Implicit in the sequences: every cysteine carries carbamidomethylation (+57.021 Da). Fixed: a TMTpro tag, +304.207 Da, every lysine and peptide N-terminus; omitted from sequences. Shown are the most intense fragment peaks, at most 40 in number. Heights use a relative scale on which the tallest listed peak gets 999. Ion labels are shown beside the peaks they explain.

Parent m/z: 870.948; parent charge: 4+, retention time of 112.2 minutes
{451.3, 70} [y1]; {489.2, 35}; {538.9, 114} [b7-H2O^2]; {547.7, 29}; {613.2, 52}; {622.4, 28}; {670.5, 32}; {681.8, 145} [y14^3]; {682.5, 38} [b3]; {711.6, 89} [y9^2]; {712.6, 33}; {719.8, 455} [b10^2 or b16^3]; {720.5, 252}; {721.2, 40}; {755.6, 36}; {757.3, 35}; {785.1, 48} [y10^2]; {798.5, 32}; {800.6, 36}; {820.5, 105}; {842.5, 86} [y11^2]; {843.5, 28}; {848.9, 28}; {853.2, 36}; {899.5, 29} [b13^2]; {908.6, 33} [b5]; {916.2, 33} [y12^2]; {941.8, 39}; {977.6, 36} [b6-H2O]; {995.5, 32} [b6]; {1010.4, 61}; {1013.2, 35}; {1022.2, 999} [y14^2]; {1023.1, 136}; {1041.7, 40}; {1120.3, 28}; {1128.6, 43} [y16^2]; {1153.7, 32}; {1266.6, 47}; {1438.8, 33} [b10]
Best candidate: VDYILSVMNVPDFDFPPEFYEHAK
Confidence in the match: 90%
Competing matches: n/a
Modified residues: only the fixed ones | Explained intensity: 65% | Bond coverage: 10 of 23 | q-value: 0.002 | Protein match: Guanine nucleotide-binding protein G(s) subunit alpha isoforms short (GNAS, P63092) | Organism: Homo sapiens

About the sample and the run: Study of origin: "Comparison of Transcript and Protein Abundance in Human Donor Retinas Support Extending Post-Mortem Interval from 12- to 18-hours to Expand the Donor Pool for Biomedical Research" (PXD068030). Taxonomy: Homo sapiens. Cleavage enzyme: trypsin. Instrument: Orbitrap Eclipse; fragmentation: CID. Fragment masses are of low resolution, good to about 0.5 m/z.